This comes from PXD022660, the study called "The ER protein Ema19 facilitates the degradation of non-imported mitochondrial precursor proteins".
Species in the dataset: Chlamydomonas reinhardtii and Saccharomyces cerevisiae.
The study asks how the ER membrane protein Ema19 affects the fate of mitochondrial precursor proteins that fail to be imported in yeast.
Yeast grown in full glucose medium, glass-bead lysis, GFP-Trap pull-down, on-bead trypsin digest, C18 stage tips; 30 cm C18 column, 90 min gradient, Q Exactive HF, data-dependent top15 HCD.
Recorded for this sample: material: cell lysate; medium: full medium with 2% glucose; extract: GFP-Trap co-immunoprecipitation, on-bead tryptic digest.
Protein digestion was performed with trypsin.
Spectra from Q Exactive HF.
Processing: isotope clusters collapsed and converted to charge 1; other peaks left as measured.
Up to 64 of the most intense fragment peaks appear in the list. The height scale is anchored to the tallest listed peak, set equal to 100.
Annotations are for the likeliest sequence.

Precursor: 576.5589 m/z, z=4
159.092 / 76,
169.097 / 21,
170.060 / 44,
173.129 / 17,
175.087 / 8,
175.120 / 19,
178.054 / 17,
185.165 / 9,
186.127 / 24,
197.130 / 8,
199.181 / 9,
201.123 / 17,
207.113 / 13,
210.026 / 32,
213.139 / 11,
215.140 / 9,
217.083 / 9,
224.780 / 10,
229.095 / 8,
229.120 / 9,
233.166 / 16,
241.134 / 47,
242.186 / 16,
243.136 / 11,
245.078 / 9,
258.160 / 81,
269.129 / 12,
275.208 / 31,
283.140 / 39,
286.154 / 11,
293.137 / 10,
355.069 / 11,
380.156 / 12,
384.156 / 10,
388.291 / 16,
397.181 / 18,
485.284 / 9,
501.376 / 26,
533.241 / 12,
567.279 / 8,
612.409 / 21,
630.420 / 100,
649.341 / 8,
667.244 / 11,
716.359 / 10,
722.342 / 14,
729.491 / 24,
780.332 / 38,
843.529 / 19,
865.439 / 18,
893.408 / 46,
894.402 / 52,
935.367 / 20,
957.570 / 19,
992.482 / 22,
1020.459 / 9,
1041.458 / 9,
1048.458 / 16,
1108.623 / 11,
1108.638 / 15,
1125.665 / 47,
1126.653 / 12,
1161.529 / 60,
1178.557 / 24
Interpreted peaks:
159.092 → Imm-W
169.097 → int(PA)
201.123 → int(VE-28)
215.140 → int(EL-28)
217.083 → int(DE-28)
229.095 → int(NN)
229.120 → int(VE)
242.186 → int(IK)
243.136 → int(EL)
245.078 → int(DE)
258.160 → a2
275.208 → y2
283.140 → int(PAN)
286.154 → b2
388.291 → y3
397.181 → int(PANN)
501.376 → y4
533.241 → b9(2+)
612.409 → y5-18
630.420 → y5
722.342 → b13-17(2+)
729.491 → y6
843.529 → y7
893.408 → b16-17(2+)
935.367 → b8-17
957.570 → y8
1048.458 → b9-17
1108.638 → y10-17
1125.665 → y10
1161.529 → b10-17
1178.557 → b10
Proposed peptides:
  WVDENGNHLLPANNVELIKK	almost certain, 99%
Modified residues: none | Elemental formula: C103H163N29O31 | Calculated monoisotopic mass: 2302.2070 Da | Precursor neutral mass: 2302.206 Da | Residues whose order the peaks leave open: W1-V2, D3-L9, P11-A12